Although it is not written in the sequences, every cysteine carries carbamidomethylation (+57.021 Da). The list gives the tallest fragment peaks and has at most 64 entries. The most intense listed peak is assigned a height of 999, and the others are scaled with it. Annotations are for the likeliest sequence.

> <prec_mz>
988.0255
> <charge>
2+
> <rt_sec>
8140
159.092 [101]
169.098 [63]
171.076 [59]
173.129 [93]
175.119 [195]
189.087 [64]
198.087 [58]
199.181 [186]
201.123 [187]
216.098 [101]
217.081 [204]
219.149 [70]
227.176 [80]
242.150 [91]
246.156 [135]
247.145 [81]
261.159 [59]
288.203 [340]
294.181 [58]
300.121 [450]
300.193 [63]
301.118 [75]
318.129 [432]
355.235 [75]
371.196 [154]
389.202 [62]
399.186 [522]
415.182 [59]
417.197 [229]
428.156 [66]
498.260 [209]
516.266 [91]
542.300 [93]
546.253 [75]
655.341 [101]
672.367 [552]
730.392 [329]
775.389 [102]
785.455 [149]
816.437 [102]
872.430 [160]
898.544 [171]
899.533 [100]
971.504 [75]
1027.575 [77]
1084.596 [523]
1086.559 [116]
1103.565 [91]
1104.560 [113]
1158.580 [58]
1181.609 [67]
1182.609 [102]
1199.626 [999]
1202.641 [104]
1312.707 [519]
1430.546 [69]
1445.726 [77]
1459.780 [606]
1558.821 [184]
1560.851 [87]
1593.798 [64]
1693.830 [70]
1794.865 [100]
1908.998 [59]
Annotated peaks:
y(1): 175.119
y(2): 246.156
y(6): 672.367
y(7): 785.455
y(9): 1027.575
y(10): 1084.596
y(11): 1199.626
y(12): 1312.707
y(13): 1459.780
y(13)^2: 730.392
b(2): 217.081
b(3): 318.129
b(4): 417.197
b(5): 516.266
y(6)-NH3: 655.341
y(11)-H2O: 1181.609
y(11)-NH3: 1182.609
b(3)-H2O: 300.121
b(4)-H2O: 399.186
b(5)-H2O: 498.260
a(2): 189.087
a(4): 389.202
int(TV-CO): 173.129
int(LL-CO): 199.181
int(TV): 201.123
int(VF-CO): 219.149
int(LL): 227.176
int(VF): 247.145
int(FL): 261.159
int(TVV): 300.193
int(LN[Deamidated]GE): 415.182
Ranking:
1. SETVVFLN[Deamidated]GELLPLSEAR - 0.99
Modified residues: deamidation on N8
Mass error: +2.8 ppm
Share of listed intensity explained: 69%
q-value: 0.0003
Source protein: D-amino-acid transaminase, aminotransferase class IV ( D-alanine transaminase) (dat, Q1LL48)
Protein positions: 2-19
Observed mass: 1974.036 Da
Order not shown by the fragments: S1-E2, E10-L11, P13-E16

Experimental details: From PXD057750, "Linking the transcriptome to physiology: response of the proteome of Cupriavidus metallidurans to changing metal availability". Sampled organism(s): Cupriavidus metallidurans CH34. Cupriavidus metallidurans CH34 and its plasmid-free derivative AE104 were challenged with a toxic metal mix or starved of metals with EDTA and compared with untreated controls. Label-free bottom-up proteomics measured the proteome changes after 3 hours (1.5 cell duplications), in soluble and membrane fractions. Recorded for this sample: medium: Tris-buffered mineral salt medium with sodium gluconate. Proteins were digested with trypsin. Instrument: Orbitrap Exploris 480 (fragmentation by HCD).